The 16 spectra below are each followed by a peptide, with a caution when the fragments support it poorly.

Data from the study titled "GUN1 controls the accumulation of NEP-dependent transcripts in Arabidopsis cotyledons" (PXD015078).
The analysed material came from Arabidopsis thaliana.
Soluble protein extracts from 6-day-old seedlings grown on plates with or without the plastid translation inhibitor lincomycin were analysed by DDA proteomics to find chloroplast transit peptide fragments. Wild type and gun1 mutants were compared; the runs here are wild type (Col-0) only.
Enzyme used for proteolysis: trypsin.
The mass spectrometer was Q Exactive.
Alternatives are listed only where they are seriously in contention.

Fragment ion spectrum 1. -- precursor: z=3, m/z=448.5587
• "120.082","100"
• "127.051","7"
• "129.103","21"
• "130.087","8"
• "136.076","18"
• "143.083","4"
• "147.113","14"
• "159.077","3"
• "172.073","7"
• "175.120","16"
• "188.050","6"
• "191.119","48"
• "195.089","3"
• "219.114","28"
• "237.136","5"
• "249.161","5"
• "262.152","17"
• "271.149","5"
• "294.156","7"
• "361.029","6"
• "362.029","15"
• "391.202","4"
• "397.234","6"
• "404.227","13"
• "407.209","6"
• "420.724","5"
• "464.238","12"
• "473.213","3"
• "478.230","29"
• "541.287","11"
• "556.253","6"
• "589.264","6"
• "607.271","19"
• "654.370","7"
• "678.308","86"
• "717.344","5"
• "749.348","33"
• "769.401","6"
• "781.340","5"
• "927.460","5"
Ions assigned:
175.120,y_1
404.227,y_4
464.238,y_9²⁺
541.287,y_5
172.073,b_3
654.370,y_6
769.401,y_7
420.724,y_8²⁺
927.460,y_9
271.149,y_5²⁺
Top candidate: GGGGGGASADLHSAAR with an M+3 precursor
Certainty: 0.90
Elemental formula: C52H85N21O21; Calculated mass: 1339.6229 Da; Explained intensity: 14%; Bonds covered: 8 of 15

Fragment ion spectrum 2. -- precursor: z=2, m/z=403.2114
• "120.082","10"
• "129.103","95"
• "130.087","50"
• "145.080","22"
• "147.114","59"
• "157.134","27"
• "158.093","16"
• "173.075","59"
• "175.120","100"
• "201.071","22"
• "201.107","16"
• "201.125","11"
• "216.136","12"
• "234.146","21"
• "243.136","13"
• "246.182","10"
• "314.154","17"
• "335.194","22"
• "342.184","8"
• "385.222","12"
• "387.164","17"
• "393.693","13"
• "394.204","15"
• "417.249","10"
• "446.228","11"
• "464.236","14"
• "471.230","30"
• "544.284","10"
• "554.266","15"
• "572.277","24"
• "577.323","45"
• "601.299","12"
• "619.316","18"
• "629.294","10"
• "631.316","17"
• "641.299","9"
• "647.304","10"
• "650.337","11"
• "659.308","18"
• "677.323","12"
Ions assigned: no ion series assigned
Top candidate: no reliable match

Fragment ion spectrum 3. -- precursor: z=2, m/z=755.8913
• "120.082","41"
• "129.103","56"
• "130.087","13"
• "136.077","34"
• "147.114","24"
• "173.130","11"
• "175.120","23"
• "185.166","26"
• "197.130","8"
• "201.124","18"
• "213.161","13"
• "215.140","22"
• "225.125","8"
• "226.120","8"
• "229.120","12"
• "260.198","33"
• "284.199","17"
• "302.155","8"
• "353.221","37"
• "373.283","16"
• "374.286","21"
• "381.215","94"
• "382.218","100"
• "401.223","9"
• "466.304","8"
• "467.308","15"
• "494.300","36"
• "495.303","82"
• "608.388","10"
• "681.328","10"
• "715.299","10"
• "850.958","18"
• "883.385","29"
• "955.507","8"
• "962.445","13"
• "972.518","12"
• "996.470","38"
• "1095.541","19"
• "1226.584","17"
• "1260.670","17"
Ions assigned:
996.470,y_8
136.077,imm. Y
883.385,y_7
175.120,y_1
1095.541,y_9
1226.584,y_10
284.199,b_3
681.328,y_5
Top candidate: LGIMVISDEVYDR with an M+1 precursor
Certainty: 0.99
Elemental formula: C66H108N16O22S; Calculated mass: 1508.7545 Da; Explained intensity: 19%; Bonds covered: 6 of 12

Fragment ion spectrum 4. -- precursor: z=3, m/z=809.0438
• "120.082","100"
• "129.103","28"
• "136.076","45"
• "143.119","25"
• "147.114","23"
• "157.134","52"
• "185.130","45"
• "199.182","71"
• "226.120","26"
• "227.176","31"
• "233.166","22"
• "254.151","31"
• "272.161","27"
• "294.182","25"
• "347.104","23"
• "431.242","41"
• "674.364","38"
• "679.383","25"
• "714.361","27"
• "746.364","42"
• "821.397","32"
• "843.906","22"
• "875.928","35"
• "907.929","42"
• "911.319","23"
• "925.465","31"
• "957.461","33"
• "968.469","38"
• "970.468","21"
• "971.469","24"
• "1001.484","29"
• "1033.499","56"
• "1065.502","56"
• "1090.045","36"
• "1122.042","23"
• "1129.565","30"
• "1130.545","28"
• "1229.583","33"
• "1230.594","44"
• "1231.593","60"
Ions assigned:
120.082,imm. F
199.182,a_2
1231.593,y_10 2nd isotope
136.076,imm. Y
1230.594,y_10 isotope
431.242,y_3
968.469,y_8
674.364,y_6
1229.583,y_10
821.397,y_7
227.176,b_2
129.103,y_1-H2O
294.182,y_2
147.114,y_1
Top candidate: LLQGC[Carbamidomethyl]TETYENFFM[Oxidation]GSVHFK with an M+1 precursor
Certainty: 0.90
Elemental formula: C109H158N26O33S2; Calculated mass: 2423.0926 Da; Explained intensity: 42%; Bonds covered: 8 of 19

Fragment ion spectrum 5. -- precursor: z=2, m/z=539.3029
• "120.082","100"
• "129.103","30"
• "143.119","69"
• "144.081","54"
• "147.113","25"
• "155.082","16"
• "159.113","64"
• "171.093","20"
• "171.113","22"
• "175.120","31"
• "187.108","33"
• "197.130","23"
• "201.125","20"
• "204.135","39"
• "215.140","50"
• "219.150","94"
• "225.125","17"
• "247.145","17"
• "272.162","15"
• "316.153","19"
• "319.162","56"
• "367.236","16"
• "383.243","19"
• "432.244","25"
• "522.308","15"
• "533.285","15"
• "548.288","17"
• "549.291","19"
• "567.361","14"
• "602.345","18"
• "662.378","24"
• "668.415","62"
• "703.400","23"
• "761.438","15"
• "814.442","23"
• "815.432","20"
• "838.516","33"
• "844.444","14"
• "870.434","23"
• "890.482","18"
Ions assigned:
120.082,imm. F
219.150,a_2
319.162,y_3
204.135,y_2
187.108,y_2-NH3
129.103,y_1-H2O
432.244,y_4
147.113,y_1
703.400,y_7
247.145,b_2
272.162,internal-TGL
Top candidate: FVQTGLLN[Deamidated]GK
Certainty: 0.99
Elemental formula: C49H80N12O15; Calculated mass: 1076.5866 Da; Explained intensity: 37%; Bonds covered: 6 of 9

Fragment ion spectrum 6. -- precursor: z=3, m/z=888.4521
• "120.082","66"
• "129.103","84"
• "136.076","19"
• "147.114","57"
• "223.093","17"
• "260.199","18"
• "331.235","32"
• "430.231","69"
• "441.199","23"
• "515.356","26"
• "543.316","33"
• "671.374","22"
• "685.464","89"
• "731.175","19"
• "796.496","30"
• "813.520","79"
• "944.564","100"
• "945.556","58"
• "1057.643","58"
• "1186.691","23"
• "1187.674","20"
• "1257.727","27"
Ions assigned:
944.564,y_9
685.464,y_7
129.103,y_1-H2O
813.520,y_8
430.231,b_4
1057.643,y_10
147.114,y_1
543.316,b_5
331.235,y_3
796.496,y_8-NH3
1257.727,y_12
515.356,y_5
1186.691,y_11
671.374,b_7
260.199,y_2
Top candidate: SDKVIGASM[Oxidation]C[Carbamidomethyl]GPDAAEIMQGIAIALK with an M+1 precursor
Certainty: 0.98
Elemental formula: C112H192N30O38S3; Calculated mass: 2661.3176 Da; Explained intensity: 77%; Bonds covered: 13 of 25

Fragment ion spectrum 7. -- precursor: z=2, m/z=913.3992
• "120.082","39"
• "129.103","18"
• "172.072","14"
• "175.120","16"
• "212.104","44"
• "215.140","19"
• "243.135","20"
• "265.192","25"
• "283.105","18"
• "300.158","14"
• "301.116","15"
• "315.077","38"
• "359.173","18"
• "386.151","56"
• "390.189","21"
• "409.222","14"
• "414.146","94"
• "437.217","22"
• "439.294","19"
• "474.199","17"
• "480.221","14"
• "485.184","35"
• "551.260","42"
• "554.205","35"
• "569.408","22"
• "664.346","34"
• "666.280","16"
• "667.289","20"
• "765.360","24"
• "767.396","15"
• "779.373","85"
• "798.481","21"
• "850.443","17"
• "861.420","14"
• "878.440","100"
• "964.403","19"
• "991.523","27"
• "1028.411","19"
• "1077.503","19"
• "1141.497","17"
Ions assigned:
414.146,b_4
386.151,a_4
120.082,imm. F
315.077,b_3
554.205,b_6-H2O
485.184,b_5
667.289,b_7-H2O
1077.503,y_9-CH4SO
1028.411,y_8
1141.497,y_9
175.120,y_1
Top candidate: C[Carbamidomethyl]GN[Ammonia-loss]VASILSFNDNM[Oxidation]ER
Certainty: 0.40
Other possibilities: something unlisted, 0.60

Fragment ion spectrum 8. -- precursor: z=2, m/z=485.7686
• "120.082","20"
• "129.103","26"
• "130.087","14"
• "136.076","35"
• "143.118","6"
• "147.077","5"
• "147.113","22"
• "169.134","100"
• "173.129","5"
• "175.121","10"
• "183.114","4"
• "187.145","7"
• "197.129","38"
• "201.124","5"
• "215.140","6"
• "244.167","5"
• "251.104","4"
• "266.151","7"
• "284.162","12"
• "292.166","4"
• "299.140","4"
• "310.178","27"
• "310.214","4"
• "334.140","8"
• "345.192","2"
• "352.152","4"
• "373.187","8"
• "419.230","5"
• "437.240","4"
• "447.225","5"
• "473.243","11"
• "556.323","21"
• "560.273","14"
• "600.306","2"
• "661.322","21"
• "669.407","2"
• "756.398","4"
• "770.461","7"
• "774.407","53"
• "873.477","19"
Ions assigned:
169.134,a_2
774.407,y_6
197.129,b_2
136.076,imm. Y
310.178,y_2
129.103,y_1-H2O
147.113,y_1
661.322,y_5
873.477,y_7
560.273,y_4
130.087,y_1-NH3
473.243,y_3
334.140,internal-TSY-H2O
187.145,internal-LT-CO
215.140,internal-LT
310.214,b_3
437.240,y_7²⁺
292.166,y_2-H2O
756.398,y_6-H2O
251.104,internal-SY
352.152,internal-TSY
Top candidate: PVLTSYYK
Certainty: 0.99
Elemental formula: C47H71N9O13; Calculated mass: 969.5171 Da; Explained intensity: 76%; Bonds covered: 7 of 7

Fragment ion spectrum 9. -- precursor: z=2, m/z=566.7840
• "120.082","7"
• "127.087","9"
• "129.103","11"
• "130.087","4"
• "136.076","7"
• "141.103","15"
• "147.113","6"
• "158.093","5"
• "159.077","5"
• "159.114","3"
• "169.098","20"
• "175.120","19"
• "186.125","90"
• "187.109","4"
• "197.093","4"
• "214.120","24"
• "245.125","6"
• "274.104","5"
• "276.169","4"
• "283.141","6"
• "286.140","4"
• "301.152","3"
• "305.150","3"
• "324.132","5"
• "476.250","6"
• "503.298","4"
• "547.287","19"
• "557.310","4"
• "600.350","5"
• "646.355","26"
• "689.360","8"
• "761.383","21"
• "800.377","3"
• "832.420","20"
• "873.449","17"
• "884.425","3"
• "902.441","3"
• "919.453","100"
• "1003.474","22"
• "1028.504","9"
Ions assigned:
919.453,y_9
186.125,a_2
646.355,y_6
214.120,b_2
761.383,y_7
832.420,y_8
169.098,internal-VS-H2O
175.120,y_1
547.287,y_5
476.250,y_4
283.141,b_3-H2O
274.104,internal-SAD
159.077,internal-SA
158.093,y_1-NH3
197.093,b_2-NH3
276.169,y_2
286.140,internal-ADV
187.109,internal-VS
159.114,internal-VS-CO
301.152,b_3
Top candidate: NVSADVAAT[Formyl]TR
Certainty: 0.80
Other possibilities: NVSADVAATT[Formyl]R, 0.05
Localization is not certain.
Protein's organism: Arabidopsis thaliana

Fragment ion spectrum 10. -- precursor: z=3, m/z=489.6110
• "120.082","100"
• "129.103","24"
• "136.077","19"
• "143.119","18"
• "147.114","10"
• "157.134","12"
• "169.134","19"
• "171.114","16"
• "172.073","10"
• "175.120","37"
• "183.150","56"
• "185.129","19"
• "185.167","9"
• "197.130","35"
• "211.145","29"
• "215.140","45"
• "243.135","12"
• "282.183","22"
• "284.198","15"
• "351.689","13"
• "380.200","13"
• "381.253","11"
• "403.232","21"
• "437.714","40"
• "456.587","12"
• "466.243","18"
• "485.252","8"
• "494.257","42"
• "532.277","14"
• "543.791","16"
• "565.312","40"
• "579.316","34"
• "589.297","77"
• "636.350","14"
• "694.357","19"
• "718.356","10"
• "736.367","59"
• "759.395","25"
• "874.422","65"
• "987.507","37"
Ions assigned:
874.422,y_8
183.150,internal-PL-CO
494.257,y_9²⁺
565.312,y_5
437.714,y_8²⁺
987.507,y_9
175.120,y_1
197.130,b_2
579.316,y_11²⁺
211.145,internal-PL
759.395,y_7
282.183,internal-PLA
136.077,imm. Y
185.129,internal-LA
169.134,a_2
143.119,internal-AV-CO
543.791,y_10²⁺
171.114,internal-AV
284.198,internal-LAV
351.689,y_6²⁺
380.200,y_7²⁺
456.587,y_13³⁺
157.134,internal-LA-CO
381.253,b_4
Top candidate: VPLAVLN[Deamidated]GHGYAVR
Certainty: 0.99
Elemental formula: C67H107N19O18; Calculated mass: 1465.8041 Da; Explained intensity: 59%; Bonds covered: 10 of 13; Protein's organism: Arabidopsis thaliana

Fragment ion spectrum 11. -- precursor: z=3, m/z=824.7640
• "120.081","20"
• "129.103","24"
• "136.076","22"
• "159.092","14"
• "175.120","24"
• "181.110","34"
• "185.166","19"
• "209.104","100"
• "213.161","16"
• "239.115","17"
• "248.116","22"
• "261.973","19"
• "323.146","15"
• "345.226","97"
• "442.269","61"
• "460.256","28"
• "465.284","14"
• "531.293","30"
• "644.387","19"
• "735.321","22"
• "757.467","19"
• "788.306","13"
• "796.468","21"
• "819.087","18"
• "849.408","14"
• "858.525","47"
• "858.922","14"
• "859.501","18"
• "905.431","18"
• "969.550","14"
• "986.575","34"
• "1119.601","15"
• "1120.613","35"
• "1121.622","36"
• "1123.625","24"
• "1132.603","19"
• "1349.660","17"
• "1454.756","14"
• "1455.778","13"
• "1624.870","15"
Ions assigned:
209.104,b_2
345.226,y_3
858.525,y_8
181.110,a_2
986.575,y_9
531.293,y_5
460.256,y_4
175.120,y_1
1123.625,y_10
248.116,b_3-H2O
735.321,b_7
757.467,y_7
644.387,y_6
1132.603,y_21²⁺
905.431,b_9
819.087,parent-NH3³⁺
239.115,internal-TH
1349.660,b_13
1624.870,y_15
323.146,b_4
159.092,imm. W
849.408,b_16-H2O²⁺
969.550,y_9-NH3
1454.756,y_13
Top candidate: HAGGPWELGLTETHQTLIAN[Deamidated]GLR
Certainty: 0.99
Elemental formula: C109H170N32O34; Calculated mass: 2471.2557 Da; Explained intensity: 65%; Bonds covered: 15 of 22

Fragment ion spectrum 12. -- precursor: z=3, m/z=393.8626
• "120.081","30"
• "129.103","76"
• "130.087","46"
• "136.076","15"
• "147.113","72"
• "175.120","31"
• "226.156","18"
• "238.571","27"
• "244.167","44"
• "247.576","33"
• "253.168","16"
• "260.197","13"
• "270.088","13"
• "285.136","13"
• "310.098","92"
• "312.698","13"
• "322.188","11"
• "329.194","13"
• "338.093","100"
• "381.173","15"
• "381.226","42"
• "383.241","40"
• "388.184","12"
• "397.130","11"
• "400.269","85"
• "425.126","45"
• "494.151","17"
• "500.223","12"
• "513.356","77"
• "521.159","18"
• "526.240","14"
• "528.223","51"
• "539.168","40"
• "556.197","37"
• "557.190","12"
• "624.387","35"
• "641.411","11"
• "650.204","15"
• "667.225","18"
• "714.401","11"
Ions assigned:
338.093,b_3
310.098,a_3
400.269,y_3
513.356,y_4
129.103,y_1-H2O
147.113,y_1
130.087,y_1-NH3
425.126,b_4
244.167,y_2
383.241,y_3-NH3
539.168,b_5
624.387,y_5-NH3
226.156,y_2-H2O
521.159,b_5-H2O
667.225,b_6
650.204,b_6-NH3
270.088,b_5²⁺
312.698,y_5-NH3²⁺
388.184,parent-NH3³⁺
397.130,a_4
641.411,y_5
Top candidate: C[Pyro-carbamidomethyl]GHSNQLRPK
Certainty: 0.70
Other possibilities: something unlisted, 0.30

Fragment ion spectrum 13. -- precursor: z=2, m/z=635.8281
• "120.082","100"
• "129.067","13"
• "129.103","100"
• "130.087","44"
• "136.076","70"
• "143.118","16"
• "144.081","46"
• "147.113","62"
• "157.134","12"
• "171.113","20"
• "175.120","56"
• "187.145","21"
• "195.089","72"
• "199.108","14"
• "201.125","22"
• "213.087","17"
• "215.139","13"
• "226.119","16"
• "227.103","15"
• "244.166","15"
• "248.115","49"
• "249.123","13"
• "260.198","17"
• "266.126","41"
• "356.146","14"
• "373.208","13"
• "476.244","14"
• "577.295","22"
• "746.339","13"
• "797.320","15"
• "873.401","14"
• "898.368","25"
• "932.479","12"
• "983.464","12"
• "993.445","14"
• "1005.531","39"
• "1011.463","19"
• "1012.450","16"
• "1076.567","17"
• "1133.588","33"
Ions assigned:
129.103,y_1-H2O
195.089,b_2
147.113,y_1
248.115,b_3-H2O
130.087,y_1-NH3
266.126,b_3
1005.531,y_8
1133.588,y_10
898.368,b_8
1011.463,b_9
260.198,y_2
1076.567,y_9
226.119,internal-GAP
797.320,b_7
993.445,b_9-H2O
746.339,internal-PDTW[Dioxidation]TL
983.464,a_9
Top candidate: HGAPDTW[Dioxidation]TLIK
Certainty: 0.85
Other possibilities: something unlisted, 0.15
Elemental formula: C57H87N15O18; Calculated mass: 1269.6354 Da; Explained intensity: 51%; Bonds covered: 7 of 10; Protein's organism: Arabidopsis thaliana

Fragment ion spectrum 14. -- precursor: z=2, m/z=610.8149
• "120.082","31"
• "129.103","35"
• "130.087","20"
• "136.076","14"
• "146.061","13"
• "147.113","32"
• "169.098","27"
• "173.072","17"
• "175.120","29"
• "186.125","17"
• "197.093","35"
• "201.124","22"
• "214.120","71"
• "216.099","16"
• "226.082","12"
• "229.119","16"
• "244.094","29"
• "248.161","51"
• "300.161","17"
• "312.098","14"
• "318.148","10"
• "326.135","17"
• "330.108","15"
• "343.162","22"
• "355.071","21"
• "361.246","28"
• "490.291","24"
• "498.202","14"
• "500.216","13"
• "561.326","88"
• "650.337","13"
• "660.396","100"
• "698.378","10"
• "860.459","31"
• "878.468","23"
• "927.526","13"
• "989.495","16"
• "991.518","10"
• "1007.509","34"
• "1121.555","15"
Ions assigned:
660.396,y_6
561.326,y_5
214.120,b_2
248.161,y_2
197.093,b_2-NH3
129.103,y_1-H2O
1007.509,y_8
147.113,y_1
860.459,y_7-H2O
244.094,internal-NE
361.246,y_3
490.291,y_4
878.468,y_7
343.162,b_3
130.087,y_1-NH3
326.135,b_3-NH3
186.125,a_2
216.099,internal-NE-CO
989.495,y_8-H2O
1121.555,y_9
226.082,internal-NE-H2O
318.148,internal-W[Dioxidation]V
Top candidate: VNEW[Dioxidation]VAEITK
Certainty: 0.90
Elemental formula: C54H85N13O19; Calculated mass: 1219.6085 Da; Explained intensity: 70%; Bonds covered: 9 of 9

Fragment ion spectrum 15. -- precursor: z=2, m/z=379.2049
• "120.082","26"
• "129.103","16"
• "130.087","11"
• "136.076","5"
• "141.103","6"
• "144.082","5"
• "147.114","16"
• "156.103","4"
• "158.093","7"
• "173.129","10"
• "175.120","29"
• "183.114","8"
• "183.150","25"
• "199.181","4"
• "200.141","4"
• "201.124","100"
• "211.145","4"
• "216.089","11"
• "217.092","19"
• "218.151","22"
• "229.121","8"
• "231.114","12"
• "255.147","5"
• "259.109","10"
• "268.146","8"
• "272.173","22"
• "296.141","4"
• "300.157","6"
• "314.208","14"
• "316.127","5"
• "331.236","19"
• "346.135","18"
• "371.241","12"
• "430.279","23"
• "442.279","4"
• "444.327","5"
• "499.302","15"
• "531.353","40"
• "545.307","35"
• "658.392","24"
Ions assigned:
175.120,y_1
120.082,imm. F
272.173,y_2
499.302,y_5
371.241,y_3
231.114,a_2
259.109,b_2
158.093,y_1-NH3
316.127,b_3
255.147,y_2-NH3
442.279,y_4
Top candidate: [Glu->pyro-Glu]-EFGAVPR
Certainty: 0.70
Other possibilities: something unlisted, 0.30

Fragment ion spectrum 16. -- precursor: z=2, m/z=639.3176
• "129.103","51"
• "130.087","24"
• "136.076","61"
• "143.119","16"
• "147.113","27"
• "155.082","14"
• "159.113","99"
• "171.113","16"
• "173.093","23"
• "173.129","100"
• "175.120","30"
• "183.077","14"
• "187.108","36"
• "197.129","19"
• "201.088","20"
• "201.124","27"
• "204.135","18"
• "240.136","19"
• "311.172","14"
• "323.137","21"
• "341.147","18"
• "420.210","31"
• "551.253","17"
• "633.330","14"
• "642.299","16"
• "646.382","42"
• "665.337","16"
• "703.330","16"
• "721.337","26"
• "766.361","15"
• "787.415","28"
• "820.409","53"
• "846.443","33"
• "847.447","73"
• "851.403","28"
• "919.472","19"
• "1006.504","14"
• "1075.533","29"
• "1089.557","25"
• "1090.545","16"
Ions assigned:
820.409,y_8
129.103,y_1-H2O
187.108,y_2-NH3
420.210,y_4
147.113,y_1
721.337,y_7
130.087,y_1-NH3
173.093,a_2
201.088,b_2
919.472,y_9
341.147,b_4-H2O
204.135,y_2
703.330,y_7-H2O
183.077,b_2-H2O
1006.504,y_10
Top candidate: EAASVVS[Formyl]SVSEGK
Certainty: 0.45
Other possibilities: EAASVVSS[Formyl]VSEGK, 0.40
Localization is not certain.